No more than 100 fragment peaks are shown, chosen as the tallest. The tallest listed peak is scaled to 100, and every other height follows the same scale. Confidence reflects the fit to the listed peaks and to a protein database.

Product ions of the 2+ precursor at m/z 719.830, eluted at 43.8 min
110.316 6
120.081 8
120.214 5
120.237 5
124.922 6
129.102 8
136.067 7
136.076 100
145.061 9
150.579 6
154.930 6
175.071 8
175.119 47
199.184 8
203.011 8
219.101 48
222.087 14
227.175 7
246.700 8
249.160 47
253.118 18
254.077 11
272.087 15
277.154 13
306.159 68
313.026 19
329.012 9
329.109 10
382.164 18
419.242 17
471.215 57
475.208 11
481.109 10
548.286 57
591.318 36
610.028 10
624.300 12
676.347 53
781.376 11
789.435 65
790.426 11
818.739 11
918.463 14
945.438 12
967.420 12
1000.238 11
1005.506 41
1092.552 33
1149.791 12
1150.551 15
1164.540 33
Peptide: DSSGSSELQEIMR
ID confidence: 0.99
Close rivals: none
Modified residues: none | Formula: C56H95N17O25S | Measured neutral mass: 1437.645 Da
Labelled peaks:
  175.071 a2
  175.119 y1
  272.087 b3-H2O
  306.159 y2
  329.109 b4-H2O
  419.242 y3
  548.286 y4
  676.347 y5
  789.435 y6
  918.463 y7
  1005.506 y8
  1092.552 y9

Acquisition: Organism(s): Homo sapiens. The fragmentation method was HCD.